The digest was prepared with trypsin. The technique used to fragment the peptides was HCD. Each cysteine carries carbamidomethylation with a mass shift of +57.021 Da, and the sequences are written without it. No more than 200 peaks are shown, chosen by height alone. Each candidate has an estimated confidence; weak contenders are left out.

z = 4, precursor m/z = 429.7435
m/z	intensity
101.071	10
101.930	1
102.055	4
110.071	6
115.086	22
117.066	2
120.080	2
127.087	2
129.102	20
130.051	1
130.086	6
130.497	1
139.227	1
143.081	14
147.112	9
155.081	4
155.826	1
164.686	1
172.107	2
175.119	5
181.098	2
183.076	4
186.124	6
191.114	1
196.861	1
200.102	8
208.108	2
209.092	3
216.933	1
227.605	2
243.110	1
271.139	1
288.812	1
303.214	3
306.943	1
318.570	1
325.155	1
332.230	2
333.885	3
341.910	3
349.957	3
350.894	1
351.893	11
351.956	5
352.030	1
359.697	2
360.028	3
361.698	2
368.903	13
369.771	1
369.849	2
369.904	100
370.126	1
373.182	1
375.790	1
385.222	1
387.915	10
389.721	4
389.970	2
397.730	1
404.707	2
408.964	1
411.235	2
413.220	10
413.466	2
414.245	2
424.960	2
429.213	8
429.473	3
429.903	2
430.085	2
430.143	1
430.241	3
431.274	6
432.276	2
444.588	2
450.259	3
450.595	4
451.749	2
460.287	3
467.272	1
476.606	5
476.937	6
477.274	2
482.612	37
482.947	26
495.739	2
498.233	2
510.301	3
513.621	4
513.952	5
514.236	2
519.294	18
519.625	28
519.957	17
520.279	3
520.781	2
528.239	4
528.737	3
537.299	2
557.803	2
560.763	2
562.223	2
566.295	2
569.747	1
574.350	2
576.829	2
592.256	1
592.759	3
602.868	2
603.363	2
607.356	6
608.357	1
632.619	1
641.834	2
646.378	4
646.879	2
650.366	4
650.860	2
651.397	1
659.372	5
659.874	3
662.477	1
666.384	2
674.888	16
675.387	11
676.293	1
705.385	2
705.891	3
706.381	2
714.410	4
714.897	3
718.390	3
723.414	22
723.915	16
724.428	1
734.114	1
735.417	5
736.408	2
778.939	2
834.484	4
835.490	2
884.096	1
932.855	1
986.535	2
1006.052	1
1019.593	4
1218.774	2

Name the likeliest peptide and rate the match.
AAQPGSGKGKVQFQGKK
Posterior probability: 0.99

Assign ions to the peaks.
147.112: y1 | 332.230: y3 | 460.287: y4 | 607.356: y5 | 735.417: y6 | 834.484: y7 | 1019.593: y9 | 510.301: y9++ | 574.350: y10++ | 602.868: y11++ | 646.378: y12++ | 674.888: y13++ | 450.259: y13+++ | 723.414: y14++ | 482.612: y14+++ | 143.081: b2 | 271.139: b3 | 129.102: y1-H2O | 130.086: y1-NH3 | 718.390: y6-NH3 | 359.697: y6-NH3++ | 714.410: y14-H2O++ | 714.897: y14-NH3++ | 778.939: y15-NH3++ | 115.086: a2 | 101.071: immonium Q | 120.080: immonium F | 482.947: y14+++ isotope | 608.357: y5 isotope | 646.879: y12++ isotope | 675.387: y13++ isotope | 723.915: y14++ isotope | 835.490: y7 isotope